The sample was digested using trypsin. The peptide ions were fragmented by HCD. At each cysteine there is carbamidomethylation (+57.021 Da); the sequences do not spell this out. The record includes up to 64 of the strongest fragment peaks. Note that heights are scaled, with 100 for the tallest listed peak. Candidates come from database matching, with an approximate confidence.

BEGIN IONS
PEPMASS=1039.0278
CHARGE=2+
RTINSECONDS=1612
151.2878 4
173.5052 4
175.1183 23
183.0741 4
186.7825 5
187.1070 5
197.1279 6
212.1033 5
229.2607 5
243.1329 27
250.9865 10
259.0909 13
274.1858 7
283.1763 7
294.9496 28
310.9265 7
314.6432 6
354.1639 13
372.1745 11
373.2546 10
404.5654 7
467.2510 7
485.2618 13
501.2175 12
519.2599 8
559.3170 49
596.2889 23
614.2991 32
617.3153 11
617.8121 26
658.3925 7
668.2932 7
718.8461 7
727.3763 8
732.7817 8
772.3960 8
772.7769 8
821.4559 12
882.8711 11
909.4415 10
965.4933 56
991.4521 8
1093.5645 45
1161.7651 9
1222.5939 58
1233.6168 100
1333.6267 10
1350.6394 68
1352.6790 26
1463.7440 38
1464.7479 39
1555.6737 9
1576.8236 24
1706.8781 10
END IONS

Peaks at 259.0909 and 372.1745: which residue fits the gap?
The step is 113.0836; leucine or isoleucine (L/I) has residue mass 113.0841 and matches it.

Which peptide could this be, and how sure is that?
EELQ(deam)LLQEQGSYVGEVVR
Conf.: firm, 99%

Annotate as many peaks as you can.
y1 = 175.1183, int. EL = 243.1329, b2 = 259.0909, y2 = 274.1858, b3-H2O = 354.1639, b3 = 372.1745, y3 = 373.2546, y4-NH3 = 485.2618, b4 = 501.2175, y5 = 559.3170, b5-H2O = 596.2889, b5 = 614.2991, y6 = 658.3925, b6 = 727.3763, y7 = 821.4559, y9 = 965.4933, y10 = 1093.5645, y11 = 1222.5939, y12-NH3 = 1333.6267, y12 = 1350.6394, y13 = 1463.7440, y13 iso1 = 1464.7479, y14 = 1576.8236